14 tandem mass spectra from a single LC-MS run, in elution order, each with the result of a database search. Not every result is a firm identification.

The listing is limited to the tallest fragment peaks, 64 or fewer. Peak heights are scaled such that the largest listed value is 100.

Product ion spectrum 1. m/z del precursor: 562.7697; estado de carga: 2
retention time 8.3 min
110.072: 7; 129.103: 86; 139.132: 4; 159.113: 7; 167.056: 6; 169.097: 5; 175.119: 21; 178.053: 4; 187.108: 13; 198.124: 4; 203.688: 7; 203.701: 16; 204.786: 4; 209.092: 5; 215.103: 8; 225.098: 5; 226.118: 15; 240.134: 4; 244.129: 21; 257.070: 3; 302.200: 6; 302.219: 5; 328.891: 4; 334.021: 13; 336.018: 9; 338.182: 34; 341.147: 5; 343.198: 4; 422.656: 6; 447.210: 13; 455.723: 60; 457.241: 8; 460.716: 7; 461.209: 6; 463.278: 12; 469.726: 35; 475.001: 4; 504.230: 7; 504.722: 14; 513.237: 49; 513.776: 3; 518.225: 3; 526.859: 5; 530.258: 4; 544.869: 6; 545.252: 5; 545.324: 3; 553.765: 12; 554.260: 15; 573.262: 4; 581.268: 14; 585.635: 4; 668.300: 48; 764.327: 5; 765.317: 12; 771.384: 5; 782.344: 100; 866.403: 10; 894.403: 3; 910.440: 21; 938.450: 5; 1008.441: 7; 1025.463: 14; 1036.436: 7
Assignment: VDKNSNEYR
Confidence in the match: 0.99
Calculated mass: 1123.5258 Da
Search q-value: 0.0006
Source protein: CCAAT/enhancer-binding protein alpha (CEBPA, P49715)
Taxon: Homo sapiens
Labelled peaks:
y6: 782.34
y7 2+: 455.72
y8 2+: 513.24
y5: 668.30
y2: 338.18
y1: 175.12
internal DK: 244.13
y7: 910.44
p-NH3 2+: 554.26
y4: 581.27
y8: 1025.46
y8-NH3 2+: 504.72
y7-NH3 2+: 447.21
a2: 187.11
p-H2O 2+: 553.77
y6-NH3: 765.32
b4: 457.24
b2: 215.10
y8-NH3: 1008.44
y8-H2O 2+: 504.23
y6-H2O: 764.33
b3: 343.20

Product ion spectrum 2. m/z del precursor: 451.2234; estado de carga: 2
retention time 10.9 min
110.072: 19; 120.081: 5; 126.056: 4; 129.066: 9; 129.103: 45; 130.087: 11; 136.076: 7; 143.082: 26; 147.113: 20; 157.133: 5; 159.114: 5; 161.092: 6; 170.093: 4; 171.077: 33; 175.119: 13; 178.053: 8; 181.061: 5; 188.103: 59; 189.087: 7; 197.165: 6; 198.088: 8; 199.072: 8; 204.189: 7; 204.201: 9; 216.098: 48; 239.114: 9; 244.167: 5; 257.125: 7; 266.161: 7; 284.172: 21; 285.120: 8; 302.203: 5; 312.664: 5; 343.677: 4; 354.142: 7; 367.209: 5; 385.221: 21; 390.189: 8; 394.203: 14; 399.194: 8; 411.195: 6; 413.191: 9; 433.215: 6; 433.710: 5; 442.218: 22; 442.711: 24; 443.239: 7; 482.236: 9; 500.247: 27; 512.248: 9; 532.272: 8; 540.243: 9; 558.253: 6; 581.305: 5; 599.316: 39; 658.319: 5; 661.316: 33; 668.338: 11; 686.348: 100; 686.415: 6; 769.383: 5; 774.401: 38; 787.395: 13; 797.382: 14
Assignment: NTSVDTHK
Confidence in the match: 0.99
Calculated mass: 900.4301 Da
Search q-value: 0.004
Source protein: Probable JmjC domain-containing histone demethylation protein 2C (JMJD1C, Q15652)
Taxon: Homo sapiens
Labelled peaks:
y6: 686.35
a2: 188.10
b2: 216.10
y1-H2O: 129.10
y5: 599.32
internal TS-H2O: 171.08
y4: 500.25
p-NH3 2+: 442.71
p-H2O 2+: 442.22
y2: 284.17
y3: 385.22
y1: 147.11
H immonium: 110.07
y7 2+: 394.20
y7: 787.40
y6-H2O: 668.34
y1-NH3: 130.09
internal TH: 239.11
y4-H2O: 482.24
b2-NH3: 199.07
b3-H2O: 285.12
b2-H2O: 198.09
internal TS: 189.09
y2-H2O: 266.16
internal DTH: 354.14
internal TS-CO: 161.09
y5-H2O: 581.31
y3-H2O: 367.21
y7-H2O: 769.38
y6 2+: 343.68

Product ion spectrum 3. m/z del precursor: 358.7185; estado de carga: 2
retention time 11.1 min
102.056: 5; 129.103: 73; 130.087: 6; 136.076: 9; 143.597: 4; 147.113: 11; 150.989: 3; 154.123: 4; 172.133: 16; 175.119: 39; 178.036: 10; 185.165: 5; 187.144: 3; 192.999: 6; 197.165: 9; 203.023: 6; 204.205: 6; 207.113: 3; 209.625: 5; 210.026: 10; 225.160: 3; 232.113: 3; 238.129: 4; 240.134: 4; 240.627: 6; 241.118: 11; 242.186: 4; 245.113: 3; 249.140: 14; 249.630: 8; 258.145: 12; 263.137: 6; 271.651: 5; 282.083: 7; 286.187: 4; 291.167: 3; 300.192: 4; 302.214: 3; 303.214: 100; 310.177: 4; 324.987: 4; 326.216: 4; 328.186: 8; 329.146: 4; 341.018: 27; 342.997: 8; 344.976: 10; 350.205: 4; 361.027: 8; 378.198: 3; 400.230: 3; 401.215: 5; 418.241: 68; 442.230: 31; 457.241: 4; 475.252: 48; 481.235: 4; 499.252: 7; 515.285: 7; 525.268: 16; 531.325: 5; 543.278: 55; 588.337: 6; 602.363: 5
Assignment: KLPSGSK
Confidence in the match: 0.85
Calculated mass: 715.4228 Da
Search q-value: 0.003
Source protein: Large ribosomal subunit protein uL2 (RPL8, P62917)
Taxon: Homo sapiens
Labelled peaks:
y1-H2O: 129.10
y5: 475.25
y1: 147.11
y1-NH3: 130.09
y6: 588.34
p-NH3 2+: 350.21
y5-H2O: 457.24
y5 2+: 238.13
b2: 242.19
y4: 378.20
y3: 291.17
b2-NH3: 225.16

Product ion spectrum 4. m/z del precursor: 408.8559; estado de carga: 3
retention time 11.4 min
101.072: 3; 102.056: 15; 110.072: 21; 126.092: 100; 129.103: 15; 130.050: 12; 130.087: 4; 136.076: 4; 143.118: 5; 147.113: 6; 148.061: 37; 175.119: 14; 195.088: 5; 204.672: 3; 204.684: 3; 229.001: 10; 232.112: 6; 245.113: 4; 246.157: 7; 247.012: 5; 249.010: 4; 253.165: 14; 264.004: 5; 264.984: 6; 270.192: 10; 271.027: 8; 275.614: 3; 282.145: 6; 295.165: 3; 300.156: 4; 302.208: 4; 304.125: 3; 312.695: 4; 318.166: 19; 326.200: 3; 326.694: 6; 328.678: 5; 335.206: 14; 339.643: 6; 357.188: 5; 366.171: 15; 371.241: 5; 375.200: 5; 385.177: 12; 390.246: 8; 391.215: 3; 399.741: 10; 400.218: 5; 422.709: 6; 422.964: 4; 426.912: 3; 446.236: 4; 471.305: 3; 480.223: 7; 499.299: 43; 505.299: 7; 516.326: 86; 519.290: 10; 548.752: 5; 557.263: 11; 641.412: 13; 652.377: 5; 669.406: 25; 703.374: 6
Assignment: AGHDMGHESKR
Confidence in the match: 0.90
Calculated mass: 1223.5466 Da
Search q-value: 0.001
Source protein: Dachshund homolog 1 (DACH1, Q9UI36)
Taxon: Homo sapiens
Labelled peaks:
H immonium: 110.07
y9 3+: 366.17
E immonium: 102.06
y1: 175.12
y10 3+: 385.18
y4: 519.29
y3: 390.25
y8 2+: 480.22
y7 2+: 422.71
y6 2+: 357.19
y9 2+: 548.75
y5 2+: 328.68
a2: 101.07

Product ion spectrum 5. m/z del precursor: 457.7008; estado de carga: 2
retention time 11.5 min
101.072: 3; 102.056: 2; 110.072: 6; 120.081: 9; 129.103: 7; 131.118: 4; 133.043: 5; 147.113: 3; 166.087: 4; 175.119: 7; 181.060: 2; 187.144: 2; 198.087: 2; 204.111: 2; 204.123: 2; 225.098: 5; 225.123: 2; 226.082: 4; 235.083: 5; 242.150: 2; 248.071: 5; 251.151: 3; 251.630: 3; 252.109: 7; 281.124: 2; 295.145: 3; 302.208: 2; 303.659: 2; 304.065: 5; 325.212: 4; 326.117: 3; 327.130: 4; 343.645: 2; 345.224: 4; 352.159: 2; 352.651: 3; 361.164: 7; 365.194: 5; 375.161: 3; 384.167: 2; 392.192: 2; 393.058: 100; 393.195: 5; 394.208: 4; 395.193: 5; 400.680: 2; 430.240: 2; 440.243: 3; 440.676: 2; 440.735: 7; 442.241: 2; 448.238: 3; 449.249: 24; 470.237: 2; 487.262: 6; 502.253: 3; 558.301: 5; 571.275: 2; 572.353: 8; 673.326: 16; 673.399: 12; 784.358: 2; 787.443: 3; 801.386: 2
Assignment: NHIHSC(+57.02)F
Confidence in the match: 0.80
Labelled peaks:
F immonium: 120.08
b2: 252.11
H immonium: 110.07
b2-NH3: 235.08
b3: 365.19
C(cam) immonium: 133.04
y1: 166.09
b4 2+: 251.63
b5 2+: 295.15
y2: 326.12
b4: 502.25
b6 2+: 375.16
b5-H2O: 571.28
y6 2+: 400.68

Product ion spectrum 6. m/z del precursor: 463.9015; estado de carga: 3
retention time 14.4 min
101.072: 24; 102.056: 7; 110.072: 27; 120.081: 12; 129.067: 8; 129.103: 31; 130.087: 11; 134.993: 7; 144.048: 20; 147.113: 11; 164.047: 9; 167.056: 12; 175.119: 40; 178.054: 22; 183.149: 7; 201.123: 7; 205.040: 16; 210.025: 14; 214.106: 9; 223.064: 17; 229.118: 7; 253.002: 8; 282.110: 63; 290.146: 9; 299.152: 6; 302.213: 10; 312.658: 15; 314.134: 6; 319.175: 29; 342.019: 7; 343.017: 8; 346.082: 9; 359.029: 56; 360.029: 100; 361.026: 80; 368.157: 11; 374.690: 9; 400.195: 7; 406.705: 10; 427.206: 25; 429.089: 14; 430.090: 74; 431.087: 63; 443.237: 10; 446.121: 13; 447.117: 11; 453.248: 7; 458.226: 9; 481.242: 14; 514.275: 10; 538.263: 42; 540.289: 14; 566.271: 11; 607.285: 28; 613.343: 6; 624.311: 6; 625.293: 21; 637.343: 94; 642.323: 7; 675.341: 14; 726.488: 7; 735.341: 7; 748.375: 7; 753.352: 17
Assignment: HE(+14.02)SLGSQPLHDR
Confidence in the match: 0.85
Calculated mass: 1388.6797 Da
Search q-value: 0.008
Source protein: Zinc finger protein with KRAB and SCAN domains 4 (ZKSCAN4, Q969J2)
Taxon: Homo sapiens
Labelled peaks:
y5: 637.34
b5: 538.26
y1: 175.12
y5 2+: 319.18
b6-H2O: 607.29
H immonium: 110.07
y3: 427.21
Q immonium: 101.07
b6: 625.29
b7: 753.35
b4: 481.24
y4: 540.29
b3: 368.16
y2: 290.15
y3 2+: 214.11
p-NH3 3+: 458.23
y6-NH3 2+: 374.69
a4: 453.25
b7-H2O: 735.34
y6-NH3: 748.38

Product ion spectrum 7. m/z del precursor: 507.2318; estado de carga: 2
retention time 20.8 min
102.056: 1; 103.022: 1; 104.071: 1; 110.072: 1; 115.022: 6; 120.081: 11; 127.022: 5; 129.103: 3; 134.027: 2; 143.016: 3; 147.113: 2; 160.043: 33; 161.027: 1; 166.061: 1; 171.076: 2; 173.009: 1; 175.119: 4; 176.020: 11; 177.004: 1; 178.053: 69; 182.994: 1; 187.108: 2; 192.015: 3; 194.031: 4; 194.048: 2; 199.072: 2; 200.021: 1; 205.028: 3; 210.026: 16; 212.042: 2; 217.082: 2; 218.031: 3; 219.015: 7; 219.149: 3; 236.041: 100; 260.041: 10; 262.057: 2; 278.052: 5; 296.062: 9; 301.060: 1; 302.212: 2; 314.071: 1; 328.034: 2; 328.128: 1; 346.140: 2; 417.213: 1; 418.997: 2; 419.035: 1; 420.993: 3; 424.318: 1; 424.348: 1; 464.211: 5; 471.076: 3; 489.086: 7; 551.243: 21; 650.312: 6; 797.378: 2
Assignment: ESFVSSSDR
Confidence in the match: 0.90
Calculated mass: 1012.4462 Da
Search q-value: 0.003
Source protein: Negative elongation factor E (NELFE, P18615)
Taxon: Homo sapiens
Labelled peaks:
y5: 551.24
F immonium: 120.08
y6: 650.31
y4: 464.21
y1: 175.12
b3-H2O: 346.14
y7: 797.38
b2: 217.08
b2-H2O: 199.07
a1: 102.06

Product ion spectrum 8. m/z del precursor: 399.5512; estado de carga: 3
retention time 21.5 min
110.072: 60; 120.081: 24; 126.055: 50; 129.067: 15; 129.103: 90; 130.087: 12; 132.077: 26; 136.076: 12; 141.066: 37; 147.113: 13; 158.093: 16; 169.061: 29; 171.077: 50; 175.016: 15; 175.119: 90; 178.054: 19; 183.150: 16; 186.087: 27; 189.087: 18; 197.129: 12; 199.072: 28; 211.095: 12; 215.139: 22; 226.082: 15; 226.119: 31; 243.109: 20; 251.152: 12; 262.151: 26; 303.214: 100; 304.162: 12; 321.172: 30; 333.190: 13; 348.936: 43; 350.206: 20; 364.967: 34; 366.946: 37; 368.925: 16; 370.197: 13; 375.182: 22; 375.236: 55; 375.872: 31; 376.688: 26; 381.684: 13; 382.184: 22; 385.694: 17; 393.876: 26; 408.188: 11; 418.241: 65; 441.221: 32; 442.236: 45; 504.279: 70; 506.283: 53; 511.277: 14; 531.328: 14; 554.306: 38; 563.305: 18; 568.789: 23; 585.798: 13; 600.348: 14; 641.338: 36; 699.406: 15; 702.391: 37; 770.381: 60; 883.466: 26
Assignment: ANKIEHELSR
Confidence in the match: 0.99
Calculated mass: 1195.6309 Da
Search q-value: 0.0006
Source protein: Probable JmjC domain-containing histone demethylation protein 2C (JMJD1C, Q15652)
Taxon: Homo sapiens
Labelled peaks:
y1: 175.12
y4: 504.28
H immonium: 110.07
y6: 770.38
y3: 375.24
y8 2+: 506.28
y7 2+: 442.24
y5: 641.34
y9 3+: 375.87
y5 2+: 321.17
b2-NH3: 169.06
b2: 186.09
y6-H2O 2+: 376.69
y2: 262.15
y7: 883.47
p-NH3 3+: 393.88
y9 2+: 563.31
y6 2+: 385.69
a2: 158.09

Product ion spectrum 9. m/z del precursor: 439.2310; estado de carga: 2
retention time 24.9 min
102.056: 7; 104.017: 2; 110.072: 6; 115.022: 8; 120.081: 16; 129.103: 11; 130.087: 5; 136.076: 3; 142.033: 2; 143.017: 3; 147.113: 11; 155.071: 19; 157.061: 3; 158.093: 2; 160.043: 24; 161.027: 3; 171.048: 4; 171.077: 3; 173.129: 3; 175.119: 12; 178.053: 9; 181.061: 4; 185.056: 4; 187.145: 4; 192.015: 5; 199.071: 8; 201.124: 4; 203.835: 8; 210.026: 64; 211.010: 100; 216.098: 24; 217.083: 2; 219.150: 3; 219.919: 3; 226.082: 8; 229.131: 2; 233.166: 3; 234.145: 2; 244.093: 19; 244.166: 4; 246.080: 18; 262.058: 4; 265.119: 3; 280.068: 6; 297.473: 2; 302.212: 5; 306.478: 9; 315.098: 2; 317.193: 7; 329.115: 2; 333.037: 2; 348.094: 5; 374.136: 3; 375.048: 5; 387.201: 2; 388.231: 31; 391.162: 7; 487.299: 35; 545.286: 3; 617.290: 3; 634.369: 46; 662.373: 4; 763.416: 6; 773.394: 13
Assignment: NEFVAAAR
Confidence in the match: 0.99
Calculated mass: 876.4454 Da
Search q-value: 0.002
Source protein: Transcription elongation regulator 1 (TCERG1, O14776)
Taxon: Homo sapiens
Labelled peaks:
y6: 634.37
y5: 487.30
y4: 388.23
a2: 216.10
b2: 244.09
F immonium: 120.08
y1: 175.12
b2-H2O: 226.08
b3: 391.16
y3: 317.19
E immonium: 102.06
y7: 763.42
b3-NH3: 374.14
y2-NH3: 229.13
y1-NH3: 158.09

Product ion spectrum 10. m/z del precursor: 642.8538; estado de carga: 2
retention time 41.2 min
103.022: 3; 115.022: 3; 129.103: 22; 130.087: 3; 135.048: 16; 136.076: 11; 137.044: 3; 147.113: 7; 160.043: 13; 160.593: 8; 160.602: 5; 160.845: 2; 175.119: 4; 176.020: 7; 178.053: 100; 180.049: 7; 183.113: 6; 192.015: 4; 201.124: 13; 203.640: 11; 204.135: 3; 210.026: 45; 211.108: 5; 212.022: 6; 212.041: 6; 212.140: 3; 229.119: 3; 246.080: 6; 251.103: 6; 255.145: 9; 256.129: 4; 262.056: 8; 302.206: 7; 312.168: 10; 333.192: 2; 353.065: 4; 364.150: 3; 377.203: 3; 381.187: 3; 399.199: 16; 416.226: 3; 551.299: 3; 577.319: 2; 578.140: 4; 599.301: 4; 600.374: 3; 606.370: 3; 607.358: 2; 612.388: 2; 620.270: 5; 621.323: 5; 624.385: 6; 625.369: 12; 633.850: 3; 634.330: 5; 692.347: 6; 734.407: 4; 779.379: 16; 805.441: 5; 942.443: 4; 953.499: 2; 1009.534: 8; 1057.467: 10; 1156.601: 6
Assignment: KFGFAIGSQTTK
Confidence in the match: 0.90
Calculated mass: 1283.6874 Da
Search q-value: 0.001
Source protein: PEST proteolytic signal-containing nuclear protein (PCNP, Q8WW12)
Taxon: Homo sapiens
Labelled peaks:
y1-H2O: 129.10
y10: 1009.53
y1: 147.11
y11: 1156.60
y8: 805.44
y6: 621.32
y7: 734.41
p-H2O 2+: 633.85
y1-NH3: 130.09
b5: 551.30
b3: 333.19

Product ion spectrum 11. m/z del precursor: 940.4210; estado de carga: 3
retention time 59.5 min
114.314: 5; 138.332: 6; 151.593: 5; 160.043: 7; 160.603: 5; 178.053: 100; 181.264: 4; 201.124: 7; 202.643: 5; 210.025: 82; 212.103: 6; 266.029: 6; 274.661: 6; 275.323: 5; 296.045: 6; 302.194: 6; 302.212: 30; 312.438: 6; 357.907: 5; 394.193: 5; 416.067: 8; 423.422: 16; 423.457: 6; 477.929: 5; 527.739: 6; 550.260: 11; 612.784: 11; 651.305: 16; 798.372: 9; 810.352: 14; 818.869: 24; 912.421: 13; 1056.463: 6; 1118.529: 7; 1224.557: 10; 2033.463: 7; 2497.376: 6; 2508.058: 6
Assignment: TVENGLC(+57.02)SSSFPNSGGPSQNFTSNSSR isolated at M+1
Confidence in the match: 0.85
Calculated mass: 2817.2260 Da
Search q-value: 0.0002
Source protein: Zinc finger protein 292 (ZNF292, O60281)
Taxon: Homo sapiens
Labelled peaks:
y16 2+: 818.87
y6: 651.31
y16-NH3 2+: 810.35
y8: 912.42
y5: 550.26
y11 2+: 612.78
y11: 1224.56
y7: 798.37
b2: 201.12
internal GGP: 212.10

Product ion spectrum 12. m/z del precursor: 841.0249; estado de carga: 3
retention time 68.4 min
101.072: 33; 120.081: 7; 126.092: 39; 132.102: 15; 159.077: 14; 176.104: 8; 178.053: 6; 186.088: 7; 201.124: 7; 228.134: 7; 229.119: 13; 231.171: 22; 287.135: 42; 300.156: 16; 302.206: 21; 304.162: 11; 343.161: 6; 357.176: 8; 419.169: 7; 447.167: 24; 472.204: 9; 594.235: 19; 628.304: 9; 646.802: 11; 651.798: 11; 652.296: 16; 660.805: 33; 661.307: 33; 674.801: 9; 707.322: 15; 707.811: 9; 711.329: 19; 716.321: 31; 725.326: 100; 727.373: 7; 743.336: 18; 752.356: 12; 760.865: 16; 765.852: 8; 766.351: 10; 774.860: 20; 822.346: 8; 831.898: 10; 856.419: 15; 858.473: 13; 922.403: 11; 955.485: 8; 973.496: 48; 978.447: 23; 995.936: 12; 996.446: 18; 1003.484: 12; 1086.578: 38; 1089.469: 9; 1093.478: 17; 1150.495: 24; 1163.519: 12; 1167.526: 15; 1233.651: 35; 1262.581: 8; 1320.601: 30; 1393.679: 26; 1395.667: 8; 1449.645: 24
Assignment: DGGGGGEFYGYMTMDRPLSHC(+57.02)GR isolated at M+1
Confidence in the match: 0.60
Labelled peaks:
y6-H2O: 711.33
y16 2+ isotope: 996.45
y16 2+: 995.94
y15 2+: 922.40
F immonium: 120.08

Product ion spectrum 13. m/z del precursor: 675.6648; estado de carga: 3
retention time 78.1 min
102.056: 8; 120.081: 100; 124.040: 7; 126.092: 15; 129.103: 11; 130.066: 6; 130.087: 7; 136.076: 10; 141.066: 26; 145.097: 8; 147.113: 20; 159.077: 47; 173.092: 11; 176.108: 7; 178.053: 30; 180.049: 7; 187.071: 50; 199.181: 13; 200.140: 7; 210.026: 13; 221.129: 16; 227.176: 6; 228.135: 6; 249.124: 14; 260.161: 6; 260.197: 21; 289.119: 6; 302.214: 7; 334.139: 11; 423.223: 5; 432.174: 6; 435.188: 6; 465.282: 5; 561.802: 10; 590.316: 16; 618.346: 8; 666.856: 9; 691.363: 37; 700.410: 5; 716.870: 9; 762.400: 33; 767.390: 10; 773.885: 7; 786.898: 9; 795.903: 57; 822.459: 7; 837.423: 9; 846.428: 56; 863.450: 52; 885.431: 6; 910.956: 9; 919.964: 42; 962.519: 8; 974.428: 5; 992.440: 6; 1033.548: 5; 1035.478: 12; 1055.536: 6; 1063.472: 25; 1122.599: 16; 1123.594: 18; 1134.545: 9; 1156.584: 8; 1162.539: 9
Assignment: no reliable match

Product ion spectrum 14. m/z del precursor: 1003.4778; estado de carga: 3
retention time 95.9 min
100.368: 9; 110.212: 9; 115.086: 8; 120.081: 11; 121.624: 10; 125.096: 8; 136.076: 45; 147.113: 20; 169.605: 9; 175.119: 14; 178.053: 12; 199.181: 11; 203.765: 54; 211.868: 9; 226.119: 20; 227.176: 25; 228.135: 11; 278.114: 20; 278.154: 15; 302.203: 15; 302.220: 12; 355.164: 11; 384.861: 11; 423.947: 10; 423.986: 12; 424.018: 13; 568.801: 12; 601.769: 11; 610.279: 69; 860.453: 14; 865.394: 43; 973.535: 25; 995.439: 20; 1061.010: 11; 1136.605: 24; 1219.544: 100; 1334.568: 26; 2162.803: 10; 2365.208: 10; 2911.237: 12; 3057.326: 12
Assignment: LLVGAADGYLYM(+15.99)YNLDPQEGGEC(+57.02)ALMK isolated at M+1
Confidence in the match: 0.85
Calculated mass: 3006.3813 Da
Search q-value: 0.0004
Source protein: WD repeat domain phosphoinositide-interacting protein 2 (WIPI2, Q9Y4P8)
Taxon: Homo sapiens
Labelled peaks:
y11: 1219.54
y11 2+: 610.28
Y immonium: 136.08
y8: 865.39
y12: 1334.57
b2: 227.18
b10: 973.54
b11: 1136.61
y1: 147.11
internal PQ: 226.12
internal YN: 278.11
y2: 278.15
b9: 860.45
y11-NH3 2+: 601.77
a2: 199.18
internal PQE: 355.16
internal NL: 228.14

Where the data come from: Material from Homo sapiens was analysed. Sample details: strain: NB4; material: cells; extract: neutravidin pulldown of biotinylated proteins; method: BioID, label-free DDA, Q Exactive HF-X. The digestion used trypsin. Spectra were acquired by HCD fragmentation.